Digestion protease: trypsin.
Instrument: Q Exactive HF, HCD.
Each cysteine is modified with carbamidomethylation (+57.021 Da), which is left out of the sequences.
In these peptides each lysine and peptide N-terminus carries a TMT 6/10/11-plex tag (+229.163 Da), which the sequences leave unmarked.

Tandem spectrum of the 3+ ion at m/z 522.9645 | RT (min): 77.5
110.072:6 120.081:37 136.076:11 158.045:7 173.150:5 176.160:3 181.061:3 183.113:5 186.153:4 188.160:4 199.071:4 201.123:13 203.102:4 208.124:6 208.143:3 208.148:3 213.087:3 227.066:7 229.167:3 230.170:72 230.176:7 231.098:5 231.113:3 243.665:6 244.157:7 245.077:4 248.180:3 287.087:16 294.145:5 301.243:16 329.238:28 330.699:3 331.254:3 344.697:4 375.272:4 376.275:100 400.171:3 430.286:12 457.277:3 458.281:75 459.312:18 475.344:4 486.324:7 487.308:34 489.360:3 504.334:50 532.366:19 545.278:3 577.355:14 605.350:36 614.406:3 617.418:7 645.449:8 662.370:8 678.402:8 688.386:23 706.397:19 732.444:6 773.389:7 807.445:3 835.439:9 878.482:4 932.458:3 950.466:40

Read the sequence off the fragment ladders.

The precursor ion (m/z 522.9645, charge 3+) has a neutral mass of 1565.872 Da.

Take water plus a proton (19.018) as the start and read the y series from the C-terminus:
y1 376.275: +357.257 = K(+229.16)
y2 504.334: +128.059 = Q
y3 617.418: +113.084 = L/I
y4 732.444: +115.026 = D
MH+ minus the last y ion: 834.43 = an unread stretch

Beginning at a proton (1.007), read the b ions from the N-terminus:
b1 329.238: +328.231 = V with the terminal +229.16
b2 458.281: +129.043 = E
b3 605.350: +147.069 = F
b4 706.397: +101.047 = T
b5 835.439: +129.042 = E
b6 950.466: +115.027 = D
Step from the final b ion to the whole peptide (MH+ - H2O): 598.40 = an unread stretch

The peptide VEFTEDLQK is the match, with a theoretical mass of 1565.871 Da. The steps do not tell L from I, so the letters chosen there are not shown by the ladders.

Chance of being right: 0.99
Peak identities: 376.275: y(1) | 504.334: y(2) | 617.418: y(3) | 732.444: y(4) | 329.238: b(1) | 458.281: b(2) | 605.350: b(3) | 706.397: b(4) | 835.439: b(5) | 950.466: b(6) | 486.324: y(2)-18 | 487.308: y(2)-17 | 244.157: y(2)-17^2 | 688.386: b(4)-18 | 932.458: b(6)-18 | 301.243: a(1) | 430.286: a(2) | 577.355: a(3) | 678.402: a(4) | 807.445: a(5) | 203.102: int(TE-28) | 213.087: int(TE-18) | 227.066: int(ED-18) | 231.098: int(TE) | 245.077: int(ED) | 120.081: imm. F | 230.170: intact tag